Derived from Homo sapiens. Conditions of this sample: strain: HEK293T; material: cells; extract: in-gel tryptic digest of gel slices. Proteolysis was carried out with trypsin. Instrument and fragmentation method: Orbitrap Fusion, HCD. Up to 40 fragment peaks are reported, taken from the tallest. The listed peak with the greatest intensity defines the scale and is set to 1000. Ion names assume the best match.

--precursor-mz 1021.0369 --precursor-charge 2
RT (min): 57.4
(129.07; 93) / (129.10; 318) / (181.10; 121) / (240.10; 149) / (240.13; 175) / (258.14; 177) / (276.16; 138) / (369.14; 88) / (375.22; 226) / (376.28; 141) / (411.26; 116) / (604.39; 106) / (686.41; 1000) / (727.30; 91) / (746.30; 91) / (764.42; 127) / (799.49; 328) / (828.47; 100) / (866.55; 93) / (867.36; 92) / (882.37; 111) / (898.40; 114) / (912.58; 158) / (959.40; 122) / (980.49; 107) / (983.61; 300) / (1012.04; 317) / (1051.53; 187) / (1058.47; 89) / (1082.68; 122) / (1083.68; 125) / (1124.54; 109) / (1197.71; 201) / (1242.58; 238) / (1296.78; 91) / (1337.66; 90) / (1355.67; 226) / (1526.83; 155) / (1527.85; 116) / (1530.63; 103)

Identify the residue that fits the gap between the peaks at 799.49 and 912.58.
The peaks are 113.09 apart, matching leucine or isoleucine (L/I) with residue mass 113.08.

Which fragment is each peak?
y2 276.16, y3 375.22, y6 686.41, y7 799.49, y8 912.58, y9 983.61, y10 1082.68, y11 1197.71, y12 1296.78, y14 1526.83, b8 959.40, b9 1058.47, b11 1242.58, b12 1355.67, y1-H2O 129.10, y2-H2O 258.14, b2-H2O 240.10, b3-H2O 369.14, b6-H2O 727.30, b12-H2O 1337.66, parent-H2O(2+) 1012.04, internal PTIV 411.26, y10 iso1 1083.68

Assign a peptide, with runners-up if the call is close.
EQEKDDVDVALLPTIVEK
Posterior probability: 99%

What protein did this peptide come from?
PAX3- and PAX7-binding protein 1 (PAXBP1, Q9Y5B6), residues 665 to 682.

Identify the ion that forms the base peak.
The peak at m/z 686.41 comes from y6, that is, the last 6 residues (PTIVEK), charge 1+.

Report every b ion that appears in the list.
b8, b9, b11 and b12.

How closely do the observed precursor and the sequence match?
m/z calculated: 1021.0386. Resulting error: -1.7 ppm.